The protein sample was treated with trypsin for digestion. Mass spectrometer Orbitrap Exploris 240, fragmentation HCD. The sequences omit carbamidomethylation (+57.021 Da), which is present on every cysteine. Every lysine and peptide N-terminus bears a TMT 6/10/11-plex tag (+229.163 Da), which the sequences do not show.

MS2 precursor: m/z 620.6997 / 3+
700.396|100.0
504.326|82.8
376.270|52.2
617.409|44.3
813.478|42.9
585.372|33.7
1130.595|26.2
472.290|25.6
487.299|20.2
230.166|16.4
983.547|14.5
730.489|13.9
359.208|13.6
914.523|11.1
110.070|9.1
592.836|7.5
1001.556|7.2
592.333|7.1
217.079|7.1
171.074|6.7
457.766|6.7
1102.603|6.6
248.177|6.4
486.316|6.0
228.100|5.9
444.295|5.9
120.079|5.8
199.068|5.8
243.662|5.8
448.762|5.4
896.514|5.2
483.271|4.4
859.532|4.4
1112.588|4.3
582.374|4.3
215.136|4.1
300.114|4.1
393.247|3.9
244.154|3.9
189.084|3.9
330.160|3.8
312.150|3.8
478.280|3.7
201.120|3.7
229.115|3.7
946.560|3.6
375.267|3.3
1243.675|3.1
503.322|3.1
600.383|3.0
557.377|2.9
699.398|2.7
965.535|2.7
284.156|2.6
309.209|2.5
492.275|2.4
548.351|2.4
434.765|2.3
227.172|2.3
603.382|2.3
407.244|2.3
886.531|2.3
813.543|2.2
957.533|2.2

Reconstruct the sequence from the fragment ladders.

Charge 3+ and m/z 620.6997 put the neutral mass of the precursor at 1859.077 Da.

The y ions, taken from the C-terminus, build up from water plus a proton (19.018):
y1 376.270: +357.252 = K(+229.16)
y2 504.326: +128.056 = Q
y3 617.409: +113.083 = L/I
y4 730.489: +113.080 = L/I
y5 859.532: +129.043 = E
y6 946.560: +87.028 = S
Gap between the last y ion and the whole peptide (MH+): 913.52 = unidentified residues

b series, N-terminal end first, starting from the mass of a proton (1.007):
b1 359.208: +358.201 = E with the terminal +229.16
b2 472.290: +113.082 = L/I
b3 585.372: +113.082 = L/I
b4 700.396: +115.024 = maybe D
b5 813.478: +113.082 = L/I
b6 914.523: +101.045 = T
b7 1001.556: +87.033 = S
b8 1130.595: +129.039 = E
b9 1243.675: +113.080 = L/I
Between the last b ion and the whole peptide (MH+ - H2O): 598.40 = unidentified residues

What the steps support is ELL[115.024]LTSELLQK; they leave the rest open. L = Leu or Ile.

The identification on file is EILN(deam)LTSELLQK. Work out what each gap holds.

115.024 = N(deam) (calculated 115.027)
Its calculated mass is 1859.102 Da, and the precursor gives 1859.077.

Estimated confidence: firm, 99%
Fragment matches:
mz,ion
700.396,b4
504.326,y2
376.270,y1
617.409,y3
813.478,b5
585.372,b3
1130.595,b8
472.290,b2
487.299,y2-17
230.166,whole tag
983.547,b7-18
730.489,y4
359.208,b1
914.523,b6
1001.556,b7
217.079,SE internal
171.074,TS-18 internal
1102.603,a8
486.316,y2-18
444.295,a2
199.068,SE-18 internal
896.514,b6-18
859.532,y5
1112.588,b8-18
215.136,LT internal
244.154,y2-17^2+
189.084,TS internal
330.160,N(deam)LT internal
312.150,N(deam)LT-18 internal
201.120,LN(deam)-28 internal
229.115,LN(deam) internal
946.560,y6
1243.675,b9
600.383,y3-17
557.377,a3
309.209,y3^2+
227.172,IL internal
886.531,a6